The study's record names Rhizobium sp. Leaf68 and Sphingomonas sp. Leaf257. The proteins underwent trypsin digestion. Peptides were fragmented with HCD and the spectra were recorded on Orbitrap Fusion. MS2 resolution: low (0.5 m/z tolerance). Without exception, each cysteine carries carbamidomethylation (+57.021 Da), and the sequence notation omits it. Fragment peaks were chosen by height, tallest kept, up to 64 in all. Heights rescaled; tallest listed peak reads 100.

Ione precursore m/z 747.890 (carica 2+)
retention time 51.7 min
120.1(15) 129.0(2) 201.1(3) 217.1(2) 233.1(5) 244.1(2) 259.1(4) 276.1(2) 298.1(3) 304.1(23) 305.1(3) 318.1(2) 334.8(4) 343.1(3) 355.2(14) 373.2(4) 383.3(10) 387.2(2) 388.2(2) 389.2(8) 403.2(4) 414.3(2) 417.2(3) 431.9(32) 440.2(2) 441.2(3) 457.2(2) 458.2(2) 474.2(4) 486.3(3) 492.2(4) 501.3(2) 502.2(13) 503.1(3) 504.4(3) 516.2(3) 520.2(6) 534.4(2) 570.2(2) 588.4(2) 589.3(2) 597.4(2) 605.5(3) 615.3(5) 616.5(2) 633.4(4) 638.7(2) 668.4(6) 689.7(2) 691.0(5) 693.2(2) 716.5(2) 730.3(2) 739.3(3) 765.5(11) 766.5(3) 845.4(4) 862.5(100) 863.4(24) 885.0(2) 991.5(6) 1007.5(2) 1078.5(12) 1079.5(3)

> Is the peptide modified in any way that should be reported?
No modifications to list.

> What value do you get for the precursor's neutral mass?
By the relation M = (m/z − 1.00728) × 2, M is 1493.765 Da.

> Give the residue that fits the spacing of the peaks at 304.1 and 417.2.
The two peaks differ by 113.1; this matches leucine or isoleucine (L/I), residue mass 113.1.

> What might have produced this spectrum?
VGFISEPPPGGNPRA, probability 99%

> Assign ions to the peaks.
immonium F = 120.1, b3 = 304.1, y7²⁺ = 334.8, y3 = 343.1, y8²⁺ = 383.3, a4 = 389.2, b4 = 417.2, y9²⁺ = 431.9, y4-NH3 = 440.2, b5-H2O = 486.3, b5 = 504.4, a6 = 605.5, b6-H2O = 615.3, b6 = 633.4, y7 = 668.4, b7 = 730.3, y8 = 765.5, y8 M+1 = 766.5, y9-NH3 = 845.4, y9 = 862.5, y9 M+1 = 863.4, y10 = 991.5, y11 = 1078.5, y11 M+1 = 1079.5

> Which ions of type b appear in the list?
b3, b4, b5, b6 and b7.

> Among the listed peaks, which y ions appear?
y3, y7, y8, y9, y10 and y11.

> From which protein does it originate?
Biopolymer transporter ExbD (HKX05_04175, A0A147IT39, Sphingomonas sanguinis), residues 143 to 157 (not unique: other genes encoding it, 2).